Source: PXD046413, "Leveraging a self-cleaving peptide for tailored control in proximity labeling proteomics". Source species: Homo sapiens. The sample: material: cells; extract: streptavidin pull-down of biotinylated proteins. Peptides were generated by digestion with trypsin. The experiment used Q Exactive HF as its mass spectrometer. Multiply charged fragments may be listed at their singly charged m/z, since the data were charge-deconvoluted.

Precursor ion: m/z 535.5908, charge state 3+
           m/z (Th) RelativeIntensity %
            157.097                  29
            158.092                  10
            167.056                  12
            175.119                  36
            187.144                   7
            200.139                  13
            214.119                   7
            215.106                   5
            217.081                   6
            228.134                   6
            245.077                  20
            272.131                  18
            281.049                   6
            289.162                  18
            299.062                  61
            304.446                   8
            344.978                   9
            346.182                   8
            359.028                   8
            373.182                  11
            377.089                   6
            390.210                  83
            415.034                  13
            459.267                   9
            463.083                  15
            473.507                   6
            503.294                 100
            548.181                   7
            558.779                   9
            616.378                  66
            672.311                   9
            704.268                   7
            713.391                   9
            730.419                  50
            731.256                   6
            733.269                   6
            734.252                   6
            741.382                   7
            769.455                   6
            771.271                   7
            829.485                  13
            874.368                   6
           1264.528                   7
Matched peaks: y5 = 503.294 | y4 = 390.210 | y1 = 175.119 | y4-NH3 = 373.182 | y1-NH3 = 158.092
Leading candidate: [Acetyl]-M[Oxidation]AEPASVAAESLAGSR - 60%; another sequence or form - 40%
Neutral mass: 1603.751 Da